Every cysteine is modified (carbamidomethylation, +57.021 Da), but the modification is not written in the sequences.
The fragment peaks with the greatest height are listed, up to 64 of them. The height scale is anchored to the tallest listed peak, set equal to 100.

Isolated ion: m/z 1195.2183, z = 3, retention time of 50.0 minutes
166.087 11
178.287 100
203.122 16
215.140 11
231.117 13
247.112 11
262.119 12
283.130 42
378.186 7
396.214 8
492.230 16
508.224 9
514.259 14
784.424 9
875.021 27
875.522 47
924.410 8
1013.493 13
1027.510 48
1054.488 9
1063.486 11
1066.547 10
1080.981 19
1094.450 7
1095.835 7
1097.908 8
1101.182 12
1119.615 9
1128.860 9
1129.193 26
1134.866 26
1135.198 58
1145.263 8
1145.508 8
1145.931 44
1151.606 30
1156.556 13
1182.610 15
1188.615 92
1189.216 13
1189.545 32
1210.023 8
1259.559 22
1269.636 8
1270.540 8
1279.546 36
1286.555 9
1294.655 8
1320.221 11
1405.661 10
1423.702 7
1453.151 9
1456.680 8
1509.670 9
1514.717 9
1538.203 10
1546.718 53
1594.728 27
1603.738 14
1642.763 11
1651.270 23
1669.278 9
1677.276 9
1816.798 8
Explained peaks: 203.122 (a2); 231.117 (b2); 283.130 (y2); 378.186 (b3); 396.214 (y3); 492.230 (b4); 1066.547 (y9); 1080.981 (b19++); 1145.508 (b20++); 1189.216 (prec-H2O+++); 1189.545 (prec-NH3+++); 1210.023 (b21++); 1259.559 (b22++); 1294.655 (y11); 1423.702 (y12); 1509.670 (b26++); 1514.717 (y27-CH4SO++); 1546.718 (y27++); 1594.728 (b28++); 1603.738 (y28++); 1642.763 (b29-NH3++); 1651.270 (b29++); 1677.276 (y29++)
Candidate sequences:
1. VMFNPGDTITSHDGWQM(+15.99)QVEEVKEENGLLTY (60%)
2. VMFNP(+15.99)GDTITSHDGWQMQVEEVKEENGLLTY (20%)
3. VMFNPGDTITSHDGW(+15.99)QMQVEEVKEENGLLTY (5%)
Protein: RNA polymerase-associated protein RapA (rapA, P60241) | Location: 53-83 | Protein's organism: Escherichia coli | Observed mass: 3582.633 Da

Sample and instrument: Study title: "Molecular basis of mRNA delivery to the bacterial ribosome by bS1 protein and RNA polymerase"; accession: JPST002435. Origin (species): Escherichia coli. Whole-cell cross-linking of E. coli, RpoB pull-down, digestion, peptide size-exclusion chromatography fractionation; LC-MS/MS on Orbitrap Fusion Lumos. Experimental condition: fraction: peptide SEC fraction 6. Proteins were subjected to digestion with trypsin. MS2 spectra: HCD, acquired on Orbitrap Fusion Lumos.